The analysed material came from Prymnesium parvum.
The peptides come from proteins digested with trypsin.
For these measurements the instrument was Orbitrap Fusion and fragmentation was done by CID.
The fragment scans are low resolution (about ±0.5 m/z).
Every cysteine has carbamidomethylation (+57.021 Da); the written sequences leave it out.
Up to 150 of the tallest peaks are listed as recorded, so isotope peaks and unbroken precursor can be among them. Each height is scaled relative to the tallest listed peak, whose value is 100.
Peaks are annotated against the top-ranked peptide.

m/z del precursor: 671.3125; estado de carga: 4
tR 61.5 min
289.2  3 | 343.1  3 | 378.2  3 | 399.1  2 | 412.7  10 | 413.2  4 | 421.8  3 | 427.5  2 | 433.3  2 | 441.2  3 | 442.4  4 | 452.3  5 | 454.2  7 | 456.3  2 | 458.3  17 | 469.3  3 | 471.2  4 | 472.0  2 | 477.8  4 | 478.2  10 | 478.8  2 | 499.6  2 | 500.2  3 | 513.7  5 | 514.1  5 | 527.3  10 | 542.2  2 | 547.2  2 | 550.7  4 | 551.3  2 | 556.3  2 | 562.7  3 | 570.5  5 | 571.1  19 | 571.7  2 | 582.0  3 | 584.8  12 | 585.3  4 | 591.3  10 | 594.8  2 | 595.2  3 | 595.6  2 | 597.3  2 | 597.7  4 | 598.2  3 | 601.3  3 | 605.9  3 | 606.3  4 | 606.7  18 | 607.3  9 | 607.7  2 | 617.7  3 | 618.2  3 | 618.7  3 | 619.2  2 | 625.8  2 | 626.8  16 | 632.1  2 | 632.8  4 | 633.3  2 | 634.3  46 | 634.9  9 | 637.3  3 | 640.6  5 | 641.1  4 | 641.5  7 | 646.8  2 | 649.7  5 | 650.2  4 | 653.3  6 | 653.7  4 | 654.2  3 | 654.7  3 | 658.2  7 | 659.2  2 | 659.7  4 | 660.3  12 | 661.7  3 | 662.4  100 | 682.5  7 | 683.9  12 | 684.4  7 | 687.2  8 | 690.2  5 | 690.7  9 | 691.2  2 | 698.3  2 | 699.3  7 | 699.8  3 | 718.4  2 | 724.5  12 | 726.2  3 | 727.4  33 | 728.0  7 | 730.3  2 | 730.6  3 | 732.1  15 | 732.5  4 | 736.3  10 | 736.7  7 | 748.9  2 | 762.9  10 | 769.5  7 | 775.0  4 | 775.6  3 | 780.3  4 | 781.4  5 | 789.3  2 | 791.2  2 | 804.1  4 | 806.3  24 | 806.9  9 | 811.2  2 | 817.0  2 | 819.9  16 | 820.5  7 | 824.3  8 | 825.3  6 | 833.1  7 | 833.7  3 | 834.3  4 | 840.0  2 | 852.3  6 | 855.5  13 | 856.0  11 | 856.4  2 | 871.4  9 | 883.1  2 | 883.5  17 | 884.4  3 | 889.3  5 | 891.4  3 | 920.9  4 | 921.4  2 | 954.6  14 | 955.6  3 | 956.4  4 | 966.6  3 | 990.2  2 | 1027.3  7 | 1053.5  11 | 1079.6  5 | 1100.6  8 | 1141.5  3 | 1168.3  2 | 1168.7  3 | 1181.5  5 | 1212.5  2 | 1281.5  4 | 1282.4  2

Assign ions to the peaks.
458.3 (y(4)), 527.3 (y(10) 2+), 584.8 (y(11) 2+), 634.3 (y(12) 2+), 660.3 (y(19) 3+), 683.9 (y(13) 2+), 687.2 (b(7)-H2O), 727.4 (y(14) 2+), 732.1 (y(21) 3+), 762.9 (y(15) 2+), 769.5 (y(7)), 806.3 (b(16)-H2O 2+), 819.9 (y(16) 2+), 855.5 (y(17) 2+), 883.5 (y(8)), 884.4 (y(8) isotope), 954.6 (y(9)), 955.6 (y(9) isotope), 1053.5 (y(10)), 1168.7 (y(11))

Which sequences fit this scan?
QGSSETDHMANASVVDVANSSHPTLK
P(correct): 0.99

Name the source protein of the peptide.
DNA/RNA-binding protein Alba-like domain-containing protein (AB1Y20_000557, A0AB34KAF1), residues 57 to 82.